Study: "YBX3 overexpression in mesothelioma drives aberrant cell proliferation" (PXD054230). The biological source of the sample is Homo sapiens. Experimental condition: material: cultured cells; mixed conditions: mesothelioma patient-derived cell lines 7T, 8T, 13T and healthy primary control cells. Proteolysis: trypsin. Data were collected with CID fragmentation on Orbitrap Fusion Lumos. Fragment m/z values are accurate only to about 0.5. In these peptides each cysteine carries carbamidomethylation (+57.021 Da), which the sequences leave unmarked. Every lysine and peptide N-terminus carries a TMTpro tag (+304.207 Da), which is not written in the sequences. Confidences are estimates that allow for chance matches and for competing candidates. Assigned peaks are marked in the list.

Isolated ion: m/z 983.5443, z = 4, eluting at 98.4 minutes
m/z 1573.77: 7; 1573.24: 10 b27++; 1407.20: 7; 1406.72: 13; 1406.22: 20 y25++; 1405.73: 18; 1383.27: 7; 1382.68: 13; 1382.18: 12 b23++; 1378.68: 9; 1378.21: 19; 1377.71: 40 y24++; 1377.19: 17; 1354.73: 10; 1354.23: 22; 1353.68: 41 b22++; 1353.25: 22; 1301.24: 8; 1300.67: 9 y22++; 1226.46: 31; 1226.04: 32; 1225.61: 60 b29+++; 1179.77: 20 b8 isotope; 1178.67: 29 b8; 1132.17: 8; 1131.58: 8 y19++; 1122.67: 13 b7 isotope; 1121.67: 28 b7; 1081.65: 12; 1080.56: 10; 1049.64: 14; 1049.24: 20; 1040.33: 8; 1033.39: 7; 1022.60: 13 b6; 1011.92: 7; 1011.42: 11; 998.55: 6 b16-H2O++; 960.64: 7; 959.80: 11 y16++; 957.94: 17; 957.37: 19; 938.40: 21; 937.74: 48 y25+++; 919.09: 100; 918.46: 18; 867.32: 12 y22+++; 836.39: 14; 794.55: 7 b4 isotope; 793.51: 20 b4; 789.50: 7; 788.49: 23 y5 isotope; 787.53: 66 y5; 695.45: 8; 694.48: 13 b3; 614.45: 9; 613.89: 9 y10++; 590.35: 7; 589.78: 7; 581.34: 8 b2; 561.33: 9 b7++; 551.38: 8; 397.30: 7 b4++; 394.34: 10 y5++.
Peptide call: YIIVTQVGPGPQILDDPCAHLLGPDGLPKPAA (0.90)
Molecular formula: C167[13C]14H290N40[15N]4O50S; Intensity explained: 49%; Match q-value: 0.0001; Protein: Diphosphomevalonate decarboxylase (MVD, P53602); Residues: 369-400; Protein's organism: Homo sapiens; Neutral mass: 3930.148 Da